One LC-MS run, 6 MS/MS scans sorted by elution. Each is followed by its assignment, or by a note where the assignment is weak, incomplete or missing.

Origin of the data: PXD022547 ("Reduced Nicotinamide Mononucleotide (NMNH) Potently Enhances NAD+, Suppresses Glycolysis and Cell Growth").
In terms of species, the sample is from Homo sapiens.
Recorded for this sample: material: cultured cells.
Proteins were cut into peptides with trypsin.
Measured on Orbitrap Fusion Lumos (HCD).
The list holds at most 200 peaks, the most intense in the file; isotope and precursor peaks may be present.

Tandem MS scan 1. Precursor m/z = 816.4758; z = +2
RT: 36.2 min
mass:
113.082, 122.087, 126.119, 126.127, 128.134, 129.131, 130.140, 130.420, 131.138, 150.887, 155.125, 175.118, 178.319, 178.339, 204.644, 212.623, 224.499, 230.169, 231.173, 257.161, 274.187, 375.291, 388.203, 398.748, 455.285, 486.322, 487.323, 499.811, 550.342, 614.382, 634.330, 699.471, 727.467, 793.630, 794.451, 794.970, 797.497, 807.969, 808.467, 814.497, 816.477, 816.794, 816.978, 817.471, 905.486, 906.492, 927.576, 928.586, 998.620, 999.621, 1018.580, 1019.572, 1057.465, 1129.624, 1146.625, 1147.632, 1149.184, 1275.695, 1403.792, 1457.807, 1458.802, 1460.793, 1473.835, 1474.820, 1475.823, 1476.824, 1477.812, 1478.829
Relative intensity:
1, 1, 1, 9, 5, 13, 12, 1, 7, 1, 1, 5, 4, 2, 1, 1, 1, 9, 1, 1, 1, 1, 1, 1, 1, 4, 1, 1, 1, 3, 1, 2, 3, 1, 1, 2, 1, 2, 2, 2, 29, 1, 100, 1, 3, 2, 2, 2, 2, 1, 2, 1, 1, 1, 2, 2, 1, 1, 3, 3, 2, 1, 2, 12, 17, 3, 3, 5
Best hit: K[TMT6plex]QQISLATQMVR, 0.95
Ions assigned: reporter (126.119); reporter (126.127); reporter (128.134); reporter (129.131); reporter (130.140); reporter (131.138); y1 (175.118); cleaved tag (230.169); cleaved tag isotope (231.173); y2-NH3 (257.161); y2 (274.187); y3-NH3 (388.203); b6-H2O++ (455.285); b2 (486.322); b2 isotope (487.323); b7++ (499.811); b8++ (550.342); b3 (614.382); y5 (634.330); a4 (699.471); b4 (727.467); p-NH3++ (807.969); p-NH3++ isotope (808.467); b5 (814.497); p++ (816.477); y8 (905.486); y8 isotope (906.492); b6 (927.576); b6 isotope (928.586); b7 (998.620); b7 isotope (999.621); y9 (1018.580); y10 (1146.625); y10 isotope (1147.632); b11 (1457.807); b11 isotope (1458.802)

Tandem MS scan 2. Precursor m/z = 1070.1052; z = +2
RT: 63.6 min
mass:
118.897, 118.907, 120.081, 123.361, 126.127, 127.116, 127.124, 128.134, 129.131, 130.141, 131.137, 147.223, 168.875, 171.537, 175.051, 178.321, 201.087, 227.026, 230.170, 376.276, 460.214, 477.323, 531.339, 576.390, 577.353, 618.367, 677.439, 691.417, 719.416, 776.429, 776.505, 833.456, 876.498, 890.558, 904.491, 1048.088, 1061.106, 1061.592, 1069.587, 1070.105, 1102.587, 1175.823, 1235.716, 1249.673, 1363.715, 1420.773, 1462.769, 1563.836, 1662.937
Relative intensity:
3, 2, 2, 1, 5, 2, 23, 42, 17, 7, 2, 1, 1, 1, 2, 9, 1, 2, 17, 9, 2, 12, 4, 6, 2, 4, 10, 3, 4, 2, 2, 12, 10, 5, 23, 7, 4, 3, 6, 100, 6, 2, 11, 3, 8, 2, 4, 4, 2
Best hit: [TMT6plex]-TK[Lactyl]STGGAPTFNVTVTK[TMT6plex], 0.75
Ions assigned: imm. F (120.081); reporter (126.127); reporter (127.124); reporter (128.134); reporter (129.131); reporter (130.141); reporter (131.137); cleaved tag (230.170); y1 (376.276); y2 (477.323); b2 (531.339); y3 (576.390); b3 (618.367); y4 (677.439); a4 (691.417); b4 (719.416); b5 (776.429); y5 (776.505); b6 (833.456); a7 (876.498); y6 (890.558); b7 (904.491); p-H2O++ (1061.106); p-NH3++ (1061.592); p++ (1070.105); b9 (1102.587); y9 (1235.716); b10 (1249.673); b11 (1363.715); b12 (1462.769); b13 (1563.836)

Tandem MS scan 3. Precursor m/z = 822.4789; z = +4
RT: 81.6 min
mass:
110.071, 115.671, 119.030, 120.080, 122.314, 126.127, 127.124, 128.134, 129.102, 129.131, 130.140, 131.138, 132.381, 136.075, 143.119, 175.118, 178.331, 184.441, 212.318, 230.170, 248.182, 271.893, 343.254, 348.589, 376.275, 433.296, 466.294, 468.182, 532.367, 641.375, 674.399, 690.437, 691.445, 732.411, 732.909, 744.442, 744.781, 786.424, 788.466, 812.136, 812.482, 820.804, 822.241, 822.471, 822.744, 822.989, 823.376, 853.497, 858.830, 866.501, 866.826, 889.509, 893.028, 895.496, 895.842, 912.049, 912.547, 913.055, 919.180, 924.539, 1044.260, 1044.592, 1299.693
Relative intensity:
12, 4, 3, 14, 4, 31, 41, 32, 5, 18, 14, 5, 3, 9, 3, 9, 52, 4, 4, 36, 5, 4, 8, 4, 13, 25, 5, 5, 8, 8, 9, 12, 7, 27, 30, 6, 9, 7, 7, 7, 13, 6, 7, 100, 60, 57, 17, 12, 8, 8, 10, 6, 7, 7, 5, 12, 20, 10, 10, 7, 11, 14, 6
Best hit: [TMT6plex]-LINEYK[TMT6plex]EDPK[TMT6plex]LLSMAYSAVGK[TMT6plex] selected as M+1, 0.90
Ions assigned: reporter (126.127); reporter (127.124); reporter (128.134); reporter (129.131); reporter (130.140); reporter (131.138); imm. Y (136.075); cleaved tag (230.170); b1 (343.254); y1 (376.275); y2 (433.296); y3 (532.367); y5 (690.437); y5 isotope (691.445); b8++ (732.411); b8++ isotope (732.909); b13+++ (744.442); b13+++ isotope (744.781); y6 (853.497); y13++ (912.049); y13++ isotope (912.547); y13++ 2nd isotope (913.055); y7 (924.539)

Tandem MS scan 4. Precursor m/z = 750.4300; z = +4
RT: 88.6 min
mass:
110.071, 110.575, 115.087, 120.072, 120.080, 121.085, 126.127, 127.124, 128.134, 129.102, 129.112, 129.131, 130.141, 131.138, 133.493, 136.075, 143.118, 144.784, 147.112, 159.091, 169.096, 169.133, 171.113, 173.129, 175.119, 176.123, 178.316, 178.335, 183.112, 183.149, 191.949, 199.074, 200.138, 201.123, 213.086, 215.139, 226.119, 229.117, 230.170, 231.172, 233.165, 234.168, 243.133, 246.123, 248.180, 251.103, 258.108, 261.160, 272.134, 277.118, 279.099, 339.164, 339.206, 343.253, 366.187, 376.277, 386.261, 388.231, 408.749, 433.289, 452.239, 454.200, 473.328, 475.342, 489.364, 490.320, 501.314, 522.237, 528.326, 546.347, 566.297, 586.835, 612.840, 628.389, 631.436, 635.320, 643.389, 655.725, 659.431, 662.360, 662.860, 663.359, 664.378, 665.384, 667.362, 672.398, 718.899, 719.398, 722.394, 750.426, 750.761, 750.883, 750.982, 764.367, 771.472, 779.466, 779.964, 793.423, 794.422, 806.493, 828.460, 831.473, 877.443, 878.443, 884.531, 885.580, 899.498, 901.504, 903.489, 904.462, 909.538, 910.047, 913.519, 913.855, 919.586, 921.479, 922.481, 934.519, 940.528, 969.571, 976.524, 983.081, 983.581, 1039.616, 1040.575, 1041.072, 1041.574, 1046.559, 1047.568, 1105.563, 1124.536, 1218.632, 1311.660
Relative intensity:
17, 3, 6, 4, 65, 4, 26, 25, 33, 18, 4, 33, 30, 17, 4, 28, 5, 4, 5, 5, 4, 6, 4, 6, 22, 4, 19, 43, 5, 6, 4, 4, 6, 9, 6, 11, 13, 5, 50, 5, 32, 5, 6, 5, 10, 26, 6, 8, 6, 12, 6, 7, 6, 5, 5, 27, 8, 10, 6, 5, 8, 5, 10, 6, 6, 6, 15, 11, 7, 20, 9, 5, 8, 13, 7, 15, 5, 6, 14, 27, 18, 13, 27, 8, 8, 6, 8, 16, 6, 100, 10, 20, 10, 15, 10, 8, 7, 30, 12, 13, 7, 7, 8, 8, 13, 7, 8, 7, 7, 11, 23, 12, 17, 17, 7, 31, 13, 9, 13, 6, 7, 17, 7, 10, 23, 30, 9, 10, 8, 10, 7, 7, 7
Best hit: FISTK[TMT6plex]LPDK[TMT6plex]TVEFLQEYIVNR, 0.99
Ions assigned: imm. F (120.080); imm. F isotope (121.085); reporter (126.127); reporter (127.124); reporter (128.134); imm. R (129.112); reporter (129.131); reporter (130.141); reporter (131.138); imm. Y (136.075); y1 (175.119); y1 isotope (176.123); cleaved tag (230.170); cleaved tag isotope (231.172); a2 (233.165); a2 isotope (234.168); b2 (261.160); y2-NH3 (272.134); y3 (388.231); y7-H2O++ (452.239); y4 (501.314); internal STK[TMT6plex] (546.347); b13+++ (655.725); internal ISTK[TMT6plex] (659.431); y5 (664.378); y5 isotope (665.384); p++++ (750.426); y6 (793.423); y6 isotope (794.422); b5 (806.493); internal PDK[TMT6plex]TVE (899.498); y7-NH3 (904.462); b12++ (909.538); b12++ isotope (910.047); y19+++ (913.519); y19+++ isotope (913.855); b6 (919.586); y7 (921.479); y7 isotope (922.481); y13++ (934.519); b13++ (983.081); b13++ isotope (983.581); b14++ (1039.616); y15++ (1040.575); y15++ isotope (1041.072); y15++ 2nd isotope (1041.574)

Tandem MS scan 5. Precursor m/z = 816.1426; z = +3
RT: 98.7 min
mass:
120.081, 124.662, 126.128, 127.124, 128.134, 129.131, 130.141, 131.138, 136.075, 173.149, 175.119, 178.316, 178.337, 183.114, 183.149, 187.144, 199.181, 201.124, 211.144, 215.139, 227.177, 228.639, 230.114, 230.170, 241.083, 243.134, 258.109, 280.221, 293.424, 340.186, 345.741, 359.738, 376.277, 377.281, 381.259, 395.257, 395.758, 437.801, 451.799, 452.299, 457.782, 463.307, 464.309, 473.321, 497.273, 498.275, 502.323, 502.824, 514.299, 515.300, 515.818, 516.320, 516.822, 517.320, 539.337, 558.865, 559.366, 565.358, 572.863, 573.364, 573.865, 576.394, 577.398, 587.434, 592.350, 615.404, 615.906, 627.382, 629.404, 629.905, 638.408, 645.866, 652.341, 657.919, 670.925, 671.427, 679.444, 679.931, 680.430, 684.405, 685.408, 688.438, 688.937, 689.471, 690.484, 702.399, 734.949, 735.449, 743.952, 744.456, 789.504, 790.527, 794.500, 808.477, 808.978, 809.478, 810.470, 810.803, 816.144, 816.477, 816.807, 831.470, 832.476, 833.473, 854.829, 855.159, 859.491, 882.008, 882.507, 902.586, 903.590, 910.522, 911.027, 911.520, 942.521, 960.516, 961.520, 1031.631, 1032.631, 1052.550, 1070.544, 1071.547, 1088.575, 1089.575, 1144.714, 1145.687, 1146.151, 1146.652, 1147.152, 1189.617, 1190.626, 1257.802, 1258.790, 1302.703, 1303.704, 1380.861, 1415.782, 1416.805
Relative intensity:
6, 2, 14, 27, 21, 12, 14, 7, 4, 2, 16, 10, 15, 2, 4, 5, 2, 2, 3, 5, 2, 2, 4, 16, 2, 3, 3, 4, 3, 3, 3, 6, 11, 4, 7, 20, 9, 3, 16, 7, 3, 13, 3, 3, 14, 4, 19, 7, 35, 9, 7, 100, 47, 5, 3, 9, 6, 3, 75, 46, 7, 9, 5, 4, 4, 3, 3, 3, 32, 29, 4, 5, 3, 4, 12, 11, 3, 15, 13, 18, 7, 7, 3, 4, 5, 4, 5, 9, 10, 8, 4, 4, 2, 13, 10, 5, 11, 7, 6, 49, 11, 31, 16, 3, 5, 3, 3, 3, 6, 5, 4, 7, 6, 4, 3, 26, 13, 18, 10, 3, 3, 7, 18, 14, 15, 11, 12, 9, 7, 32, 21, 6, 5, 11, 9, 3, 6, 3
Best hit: [TMT6plex]-K[TMT6plex]MALELLTQEFGIPIER, 0.99
Ions assigned: imm. F (120.081); reporter (126.128); reporter (127.124); reporter (128.134); reporter (129.131); reporter (130.141); reporter (131.138); y1 (175.119); internal IP-CO (183.149); internal LT-CO (187.144); internal LL-CO (199.181); internal IP (211.144); internal LT (215.139); internal LL (227.177); internal TQ (230.114); cleaved tag (230.170); internal LE (243.134); internal QE (258.109); internal PIE (340.186); b2++ (359.738); b3++ (395.257); b3++ isotope (395.758); b4++ (451.799); b4++ isotope (452.299); y4-NH3 (497.273); y4-NH3 isotope (498.275); y4 (514.299); y4 isotope (515.300); b5++ (516.320); b5++ isotope (516.822); b5++ 2nd isotope (517.320); b6++ (572.863); b6++ isotope (573.364); b6++ 2nd isotope (573.865); b1 (587.434); y5 (627.382); b7++ (629.404); b7++ isotope (629.905); b8-H2O++ (670.925); b8-H2O++ isotope (671.427); b8++ (679.931); b8++ isotope (680.430); y6 (684.405); y6 isotope (685.408); a2 (690.484); b9-H2O++ (734.949); b9-NH3++ (735.449); b9++ (743.952); b9++ isotope (744.456); b3 (789.504); b10++ (808.477); b10++ isotope (808.978); b10++ 2nd isotope (809.478); p-NH3+++ (810.470); p-NH3+++ isotope (810.803); p+++ (816.144); y7 (831.470); y7 isotope (832.476); y7 2nd isotope (833.473); b11++ (882.008); b11++ isotope (882.507); b4 (902.586); b4 isotope (903.590); b12++ (910.522); b12++ isotope (911.027); y8 (960.516); y8 isotope (961.520); b5 (1031.631); b5 isotope (1032.631); y9-NH3 (1071.547); y9 (1088.575); y9 isotope (1089.575); b6 (1144.714); y10 (1189.617); y10 isotope (1190.626); b7 (1257.802); y11 (1302.703); y11 isotope (1303.704); y12 (1415.782)

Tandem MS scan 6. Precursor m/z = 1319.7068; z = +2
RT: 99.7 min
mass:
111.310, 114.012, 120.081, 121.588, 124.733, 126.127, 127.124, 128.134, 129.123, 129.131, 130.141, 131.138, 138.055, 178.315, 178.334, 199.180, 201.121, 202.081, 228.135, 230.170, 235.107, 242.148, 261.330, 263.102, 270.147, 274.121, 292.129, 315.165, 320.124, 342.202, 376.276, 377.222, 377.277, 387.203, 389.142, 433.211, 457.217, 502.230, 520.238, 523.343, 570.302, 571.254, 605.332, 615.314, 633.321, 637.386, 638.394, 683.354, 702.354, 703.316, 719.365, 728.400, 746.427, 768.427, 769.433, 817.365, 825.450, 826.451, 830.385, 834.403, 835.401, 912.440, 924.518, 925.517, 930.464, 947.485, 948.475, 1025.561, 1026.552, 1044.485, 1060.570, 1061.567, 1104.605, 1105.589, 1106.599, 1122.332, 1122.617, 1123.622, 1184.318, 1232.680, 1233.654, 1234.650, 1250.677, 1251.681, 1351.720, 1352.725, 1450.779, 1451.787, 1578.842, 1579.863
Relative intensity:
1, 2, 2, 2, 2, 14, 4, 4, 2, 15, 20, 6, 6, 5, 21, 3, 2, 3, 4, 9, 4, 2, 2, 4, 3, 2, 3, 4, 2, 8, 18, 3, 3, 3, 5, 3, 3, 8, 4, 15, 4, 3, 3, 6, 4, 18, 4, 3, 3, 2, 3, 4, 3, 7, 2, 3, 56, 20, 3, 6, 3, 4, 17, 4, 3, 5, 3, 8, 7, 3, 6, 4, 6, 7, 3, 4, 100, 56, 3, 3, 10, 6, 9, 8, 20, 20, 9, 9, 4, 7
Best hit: LLDFGSLSNLQVTQPTVGMNFK[TMT6plex], 0.99
Ions assigned: imm. F (120.081); reporter (126.127); reporter (127.124); reporter (128.134); reporter (129.131); reporter (130.141); reporter (131.138); a2 (199.180); internal SL (201.121); internal SN (202.081); internal NL (228.135); cleaved tag (230.170); internal DF-CO (235.107); internal LQ (242.148); internal DF (263.102); internal FGS-H2O (274.121); internal FGS (292.129); internal LSN (315.165); internal DFG (320.124); b3 (342.202); y1 (376.276); y1 isotope (377.277); internal LDFG (433.211); y2 (523.343); a6 (605.332); b6-H2O (615.314); b6 (633.321); y3 (637.386); y3 isotope (638.394); b7-H2O (728.400); y4 (768.427); y4 isotope (769.433); y5 (825.450); y5 isotope (826.451); y6 (924.518); y6 isotope (925.517); b9-NH3 (930.464); b9 (947.485); y7 (1025.561); b10 (1060.570); b10 isotope (1061.567); y8-H2O (1104.605); y8-NH3 (1105.589); y8-NH3 isotope (1106.599); y8 (1122.617); y8 isotope (1123.622); y9-H2O (1232.680); y9-NH3 (1233.654); y9-NH3 isotope (1234.650); y9 (1250.677); y9 isotope (1251.681); y10 (1351.720); y10 isotope (1352.725); y11 (1450.779); y11 isotope (1451.787); y12 (1578.842)